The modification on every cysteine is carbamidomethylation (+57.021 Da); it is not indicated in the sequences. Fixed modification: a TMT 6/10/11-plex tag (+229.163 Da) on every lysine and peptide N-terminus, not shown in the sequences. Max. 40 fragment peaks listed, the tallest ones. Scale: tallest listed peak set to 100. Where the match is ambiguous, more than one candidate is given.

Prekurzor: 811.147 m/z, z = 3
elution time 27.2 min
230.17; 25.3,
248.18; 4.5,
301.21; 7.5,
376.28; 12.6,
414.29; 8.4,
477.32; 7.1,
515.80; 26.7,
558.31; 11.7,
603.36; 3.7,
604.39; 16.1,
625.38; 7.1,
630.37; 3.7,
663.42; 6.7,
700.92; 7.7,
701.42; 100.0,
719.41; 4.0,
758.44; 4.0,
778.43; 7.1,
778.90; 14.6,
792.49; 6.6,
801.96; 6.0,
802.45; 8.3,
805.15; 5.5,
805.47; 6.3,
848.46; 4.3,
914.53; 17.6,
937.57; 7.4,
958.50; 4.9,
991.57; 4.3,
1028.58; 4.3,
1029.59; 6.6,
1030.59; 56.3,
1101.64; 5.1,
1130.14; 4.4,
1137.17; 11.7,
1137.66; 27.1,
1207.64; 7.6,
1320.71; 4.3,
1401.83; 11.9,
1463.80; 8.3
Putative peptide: NVDKDPVKEDVEK
Conf.: firm, 99%
Modified residues: only the fixed ones | Theoretical neutral mass: 2430.4141 Da | Share of listed intensity explained: 66% | Precursor neutral mass: 2430.419 Da
Annotated peaks:
y8^2	701.42
b5	1030.59
b5^2	515.80
intact tag	230.17
b10^2	914.53
y3	604.39
y1	376.28
y8	1401.83
b3	558.31
y10^2	937.57
y10^3	625.38
b8^2	792.49
parent-NH3^3	805.47
parent-H2O^3	805.15
b12^2	1028.58
y5	848.46
y4	719.41
y6^2	603.36
Apparently also in the isolation window: AISEAQESVTK/2 at m/z 810.97, with b2 414.29, y2 477.32, b4 630.37, y4 663.42, b7 958.50, y7 991.57, y9 1207.64

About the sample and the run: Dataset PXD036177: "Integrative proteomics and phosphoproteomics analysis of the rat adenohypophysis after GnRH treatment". Source organism: Rattus norvegicus. Conditions of this sample: material: adenohypophysis; multiplexed conditions: negative control and GnRH (gonadorelin) treated. The sample was digested using trypsin. Which instrument and fragmentation? Q Exactive HF and HCD.